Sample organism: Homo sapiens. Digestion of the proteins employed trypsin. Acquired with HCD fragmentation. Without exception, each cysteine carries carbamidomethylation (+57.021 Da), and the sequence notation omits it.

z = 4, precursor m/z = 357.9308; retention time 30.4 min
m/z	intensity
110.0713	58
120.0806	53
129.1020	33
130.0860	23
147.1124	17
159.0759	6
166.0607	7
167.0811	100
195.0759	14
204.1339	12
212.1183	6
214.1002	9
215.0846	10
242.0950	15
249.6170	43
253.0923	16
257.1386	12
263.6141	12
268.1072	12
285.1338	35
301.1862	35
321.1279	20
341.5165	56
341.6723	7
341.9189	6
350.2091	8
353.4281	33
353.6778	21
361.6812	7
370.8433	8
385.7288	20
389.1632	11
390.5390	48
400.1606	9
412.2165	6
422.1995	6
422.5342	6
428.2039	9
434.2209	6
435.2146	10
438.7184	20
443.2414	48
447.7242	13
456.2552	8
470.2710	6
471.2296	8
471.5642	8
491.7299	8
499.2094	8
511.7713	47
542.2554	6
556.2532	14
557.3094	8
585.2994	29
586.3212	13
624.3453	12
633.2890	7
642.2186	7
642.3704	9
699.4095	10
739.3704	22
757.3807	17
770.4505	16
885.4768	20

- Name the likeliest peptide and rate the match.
    QMFHDALREPGK | 99%

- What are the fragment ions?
  y(1) (147.11); y(2) (204.13); y(3) (301.19); y(6) (699.41); y(6)^2+ (350.21); y(7) (770.45); y(7)^2+ (385.73); y(8) (885.48); y(8)^2+ (443.24); y(9)^2+ (511.77); y(9)^3+ (341.52); y(10)^2+ (585.30); y(10)^3+ (390.54); y(11)^3+ (434.22); b(11)^3+ (428.20); y(1)-18 (129.10); y(1)-17 (130.09); y(4)-18 (412.22); b(2)-18 (242.10); b(3)-18 (389.16); b(4)-18^2+ (263.61); b(5)-18^2+ (321.13); b(8)-17^2+ (491.73); b(9)-17^2+ (556.25); b(11)-17^2+ (633.29); parent-18^4+ (353.43); parent-17^4+ (353.68); int. HD (253.09); int. FH-28 (257.14); int. FH (285.13); int. FHD (400.16); int. DALR (456.26); int. ALRE (470.27); immonium H (110.07); immonium F (120.08)

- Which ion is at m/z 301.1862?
  What appears at m/z 301.1862 is y(3), namely the last 3 residues (PGK), charge 1+.

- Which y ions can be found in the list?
  y1, y2, y3, y6, y7, y8, y9, y10 and y11.